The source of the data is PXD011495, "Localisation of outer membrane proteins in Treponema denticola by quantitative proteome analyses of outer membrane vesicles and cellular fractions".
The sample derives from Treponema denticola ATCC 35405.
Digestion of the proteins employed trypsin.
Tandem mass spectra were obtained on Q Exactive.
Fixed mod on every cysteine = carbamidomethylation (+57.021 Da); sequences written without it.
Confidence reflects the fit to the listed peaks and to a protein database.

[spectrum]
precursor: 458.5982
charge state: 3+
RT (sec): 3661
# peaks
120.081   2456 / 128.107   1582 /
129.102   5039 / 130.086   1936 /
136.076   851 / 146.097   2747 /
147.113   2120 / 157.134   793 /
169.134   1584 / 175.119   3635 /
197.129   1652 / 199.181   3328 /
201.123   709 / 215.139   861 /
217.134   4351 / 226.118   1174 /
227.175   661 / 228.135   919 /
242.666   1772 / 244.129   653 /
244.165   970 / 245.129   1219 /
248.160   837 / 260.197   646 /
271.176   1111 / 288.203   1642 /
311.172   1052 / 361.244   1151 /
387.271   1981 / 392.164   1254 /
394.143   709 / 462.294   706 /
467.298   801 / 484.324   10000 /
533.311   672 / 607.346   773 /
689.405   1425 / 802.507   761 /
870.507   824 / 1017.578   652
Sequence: IDKFGLTDPVIR
Posterior probability: 0.99
Calculated monoisotopic mass: 1372.7715 Da
Error: +1.0 ppm
Intensity explained: 39%
Bonds covered: 6 of 11
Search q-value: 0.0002
Source protein: Protein translocase subunit SecD (secD, Q73PW4)
Position in protein: 194-205
Precursor neutral mass: 1372.773 Da
Residues whose order the peaks leave open: I1-K3, G5-D8
Ion assignments: 120.081 (Imm-F), 175.119 (y1), 201.123 (a2), 242.666 (y4++), 244.129 (b4-NH3++), 271.176 (y2-NH3), 288.203 (y2), 387.271 (y3), 467.298 (y4-NH3), 484.324 (y4), 870.507 (y8), 1017.578 (y9)